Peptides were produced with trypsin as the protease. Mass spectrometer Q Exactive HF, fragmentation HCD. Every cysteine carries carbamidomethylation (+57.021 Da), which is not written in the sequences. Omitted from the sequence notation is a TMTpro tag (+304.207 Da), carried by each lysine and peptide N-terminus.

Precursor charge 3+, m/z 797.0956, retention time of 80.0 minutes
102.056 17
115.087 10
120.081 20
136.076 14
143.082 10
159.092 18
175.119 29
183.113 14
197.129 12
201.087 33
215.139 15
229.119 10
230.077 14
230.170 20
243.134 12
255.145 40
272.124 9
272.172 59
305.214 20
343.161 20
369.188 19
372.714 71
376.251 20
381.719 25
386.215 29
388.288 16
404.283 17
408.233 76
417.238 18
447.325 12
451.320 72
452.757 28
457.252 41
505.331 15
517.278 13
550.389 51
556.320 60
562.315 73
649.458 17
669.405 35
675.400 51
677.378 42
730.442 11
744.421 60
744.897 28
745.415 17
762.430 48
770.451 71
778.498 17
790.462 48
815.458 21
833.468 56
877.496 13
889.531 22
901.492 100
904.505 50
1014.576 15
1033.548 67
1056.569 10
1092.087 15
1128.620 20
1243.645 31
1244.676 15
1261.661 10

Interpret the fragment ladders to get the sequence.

In neutral form, the 3+ precursor at m/z 797.0956 has a mass of 2388.265 Da.

For the y series, read from the C-terminus and start from water plus a proton (19.018):
y1 175.119: +156.101 = R
y2 272.172: +97.053 = P
y3 386.215: +114.043 = N
y4 457.252: +71.037 = A
y5 556.320: +99.068 = V
y6 669.405: +113.085 = L/I
y7 770.451: +101.046 = T
y8 901.492: +131.041 = M
y9 1014.576: +113.084 = L/I
y10 1128.620: +114.044 = N
y11 1243.645: +115.025 = D
Interval from the last y ion to the full peptide (MH+): 1145.63 = unidentified residues

Reading from the N-terminal end, the b series starts at a proton (1.007):
b1 376.251: +375.244 = A with the terminal +304.21
b ion 562.315: +186.064 = a gap, perhaps W, or A + D, or E + G
b ion 675.400: +113.085 = L/I
b ion 762.430: +87.030 = S
b ion 833.468: +71.038 = A
b ion 904.505: +71.037 = A
b ion 1033.548: +129.043 = E
b ion 1261.661: +228.113 = a gap, perhaps D + L/I, or E + V, or M + P

Between the cleavages of b 1033.548 and y 1243.645, by the precursor mass: 113.09 = L/I

Putting the steps together: A(186.064 Da)LSAAELDNLMTLVANPR. This is not a full sequence. L is written for L/I.

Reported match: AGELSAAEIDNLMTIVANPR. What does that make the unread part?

- GE: calculated 186.064, observed 186.064
Whole peptide: calculated 2388.264 Da, measured 2388.265.

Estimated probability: 0.99
Fragment matches:
175.119  y1
272.172  y2
386.215  y3
457.252  y4
556.320  y5
669.405  y6
770.451  y7
901.492  y8
1014.576  y9
1128.620  y10
1243.645  y11
376.251  b1
562.315  b3
675.400  b4
762.430  b5
833.468  b6
904.505  b7
1033.548  b8
1261.661  b10
255.145  y2-17
369.188  y3-17
744.421  b5-18
815.458  b6-18
115.087  AA-28 internal
143.082  AA internal
197.129  TI-18 internal
201.087  AE internal
215.139  TI internal
229.119  ID internal
230.077  DN internal
243.134  EL internal
272.124  AAE internal
343.161  IDN internal
102.056  Imm-E
305.214  intact tag